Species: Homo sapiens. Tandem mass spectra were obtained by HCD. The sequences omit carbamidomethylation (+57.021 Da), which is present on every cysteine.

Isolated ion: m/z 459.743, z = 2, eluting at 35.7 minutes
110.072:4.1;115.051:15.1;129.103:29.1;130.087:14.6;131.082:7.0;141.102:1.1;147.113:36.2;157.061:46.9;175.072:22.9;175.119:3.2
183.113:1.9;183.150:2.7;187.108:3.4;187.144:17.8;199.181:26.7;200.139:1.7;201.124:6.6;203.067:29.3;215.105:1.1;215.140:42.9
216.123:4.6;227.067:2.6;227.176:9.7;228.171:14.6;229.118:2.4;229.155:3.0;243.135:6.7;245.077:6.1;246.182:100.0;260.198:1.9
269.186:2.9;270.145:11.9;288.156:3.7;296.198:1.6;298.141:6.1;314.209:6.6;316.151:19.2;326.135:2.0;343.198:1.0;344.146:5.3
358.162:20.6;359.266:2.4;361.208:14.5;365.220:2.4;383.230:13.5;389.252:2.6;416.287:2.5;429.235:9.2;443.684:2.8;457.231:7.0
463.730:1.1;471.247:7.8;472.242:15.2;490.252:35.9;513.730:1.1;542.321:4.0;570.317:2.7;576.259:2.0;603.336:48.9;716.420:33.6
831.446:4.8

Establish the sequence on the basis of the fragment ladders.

The precursor's neutral mass is 917.471 Da, given m/z 459.743 and charge 2+.

Stepping through the y ions from the C-terminus, beginning from water plus a proton (19.018):
y1 147.113: +128.095 = K
y2 246.182: +99.069 = V
y3 361.208: +115.026 = D
y4 490.252: +129.044 = E
y5 603.336: +113.084 = L/I
y6 716.420: +113.084 = L/I
y7 831.446: +115.026 = D
From the last y ion to the intact peptide (MH+): 87.03 = S

The b series is read from the N-terminus and starts from a proton (1.007):
b2 203.067: +202.060 = possibly A + M, or D + S (order not shown)
b3 316.151: +113.084 = L/I
b4 429.235: +113.084 = L/I

The sequence assigned to this spectrum is SDLIEDVK, and its computed mass is 917.471 Da. The masses do not tell L from I, so that choice is not read from the ladders.

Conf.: 99%
Fragment assignments:
y1-H2O: 129.103
y1-NH3: 130.087
y1: 147.113
a2: 175.072
int DV-CO: 187.108
int LI-CO: 199.181
int DL-CO: 201.124
b2: 203.067
int DV: 215.105
int IE-CO: 215.140
int ED-H2O: 227.067
int LI: 227.176
y2-H2O: 228.171
int DL: 229.118
y2-NH3: 229.155
int IE: 243.135
int ED: 245.077
y2: 246.182
a3: 288.156
b3-H2O: 298.141
b3: 316.151
int EDV-H2O: 326.135
y3-H2O: 343.198
int EDV: 344.146
int IED: 358.162
y3: 361.208
b4: 429.235
int IEDV: 457.231
int DLIE: 471.247
y4-H2O: 472.242
y4: 490.252
y5: 603.336
y6: 716.420
y7: 831.446